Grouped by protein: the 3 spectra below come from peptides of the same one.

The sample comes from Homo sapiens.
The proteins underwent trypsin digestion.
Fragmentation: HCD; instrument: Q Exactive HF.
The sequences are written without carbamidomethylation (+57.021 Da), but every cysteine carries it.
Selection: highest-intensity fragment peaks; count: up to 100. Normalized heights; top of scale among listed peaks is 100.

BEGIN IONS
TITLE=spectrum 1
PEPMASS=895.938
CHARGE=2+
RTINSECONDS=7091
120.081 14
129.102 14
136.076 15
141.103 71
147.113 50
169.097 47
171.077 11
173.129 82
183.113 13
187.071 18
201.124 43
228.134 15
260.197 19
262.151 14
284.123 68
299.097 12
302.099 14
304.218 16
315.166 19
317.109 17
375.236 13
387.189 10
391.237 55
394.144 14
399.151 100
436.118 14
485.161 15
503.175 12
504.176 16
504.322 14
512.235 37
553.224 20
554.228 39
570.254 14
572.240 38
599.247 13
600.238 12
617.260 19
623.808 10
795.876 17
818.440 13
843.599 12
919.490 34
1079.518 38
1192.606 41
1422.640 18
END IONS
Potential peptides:
#1 SLPADDLCTENAIMLK | very strong
Marked peaks:
- y1 +K, 147.113
- y2 +L, 260.197
- y3 +M, 391.237
- y4 +I, 504.322
- y7 +ENA, 818.440
- y8 +T, 919.490
- y9 +C, 1079.518
- y10 +L, 1192.606
- y14^2, 795.876
- b2 +SL, 201.124
- y1-H2O, 129.102
- b2-H2O, 183.113
- a2, 173.129
- internal PAD, 284.123
- internal ADD, 302.099
- internal PADD, 399.151
- internal DDLC, 504.176
- internal PADDL, 512.235

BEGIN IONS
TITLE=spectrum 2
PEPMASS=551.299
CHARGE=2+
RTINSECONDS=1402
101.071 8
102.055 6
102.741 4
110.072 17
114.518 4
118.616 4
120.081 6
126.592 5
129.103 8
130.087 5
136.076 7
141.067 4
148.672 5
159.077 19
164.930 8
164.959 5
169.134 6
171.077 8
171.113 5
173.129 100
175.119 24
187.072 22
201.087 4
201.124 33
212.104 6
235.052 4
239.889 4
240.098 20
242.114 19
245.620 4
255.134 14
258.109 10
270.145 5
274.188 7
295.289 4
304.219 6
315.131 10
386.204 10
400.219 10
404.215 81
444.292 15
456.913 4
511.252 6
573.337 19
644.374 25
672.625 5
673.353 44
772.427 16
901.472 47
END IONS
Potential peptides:
#1 TVEQAEAVVR | very strong
Marked peaks:
- y1 +R, 175.119
- y2 +V, 274.188
- y4 +AV, 444.292
- y5 +E, 573.337
- y6 +A, 644.374
- y7 +Q, 772.427
- y8 +E, 901.472
- b2 +TV, 201.124
- b5-H2O, 511.252
- a2, 173.129
- internal AV, 171.113
- internal AE, 201.087
- internal EQ-H2O, 240.098
- internal EQ, 258.109
- imm Q, 101.071
- imm E, 102.055

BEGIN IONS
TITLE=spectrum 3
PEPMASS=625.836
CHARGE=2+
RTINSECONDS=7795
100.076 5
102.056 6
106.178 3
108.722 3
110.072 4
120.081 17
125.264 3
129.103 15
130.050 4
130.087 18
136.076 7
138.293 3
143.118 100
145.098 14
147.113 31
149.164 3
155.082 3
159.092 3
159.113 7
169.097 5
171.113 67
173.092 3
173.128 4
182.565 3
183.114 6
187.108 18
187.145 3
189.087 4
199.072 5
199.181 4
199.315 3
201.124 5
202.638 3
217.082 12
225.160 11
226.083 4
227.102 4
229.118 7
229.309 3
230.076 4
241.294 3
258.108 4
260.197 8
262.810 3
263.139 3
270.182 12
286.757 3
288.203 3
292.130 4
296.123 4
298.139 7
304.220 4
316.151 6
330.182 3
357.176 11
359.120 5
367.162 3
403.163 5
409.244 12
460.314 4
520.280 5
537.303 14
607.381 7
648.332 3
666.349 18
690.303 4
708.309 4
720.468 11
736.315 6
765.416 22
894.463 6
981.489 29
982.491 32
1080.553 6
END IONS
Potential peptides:
#1 GIVSEVEQYVK | very strong
Marked peaks:
- y1 +K, 147.113
- y3 +YV, 409.244
- y4 +Q, 537.303
- y5 +E, 666.349
- y6 +V, 765.416
- y7 +E, 894.463
- y8 +S, 981.489
- y9 +V, 1080.553
- b2 +GI, 171.113
- b3 +V, 270.182
- y1-H2O, 129.103
- y1-NH3, 130.087
- y4-NH3, 520.280
- y5-H2O, 648.332
- a2, 143.118
- internal VS-CO, 159.113
- internal VS-H2O, 169.097
- internal VS, 187.108
- internal SE-CO, 189.087
- internal SE-H2O, 199.072
- internal EV-CO, 201.124
- internal SE, 217.082
- internal EV, 229.118
- internal EQ, 258.108
- internal YV, 263.139
- internal QY, 292.130
- internal VSE-H2O, 298.139
- internal VSE, 316.151
- internal VEQ, 357.176
- imm E, 102.056
- imm Y, 136.076
- y8+i, 982.491

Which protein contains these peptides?
Cytoplasmic dynein 1 heavy chain 1 (DYNC1H1, Q14204).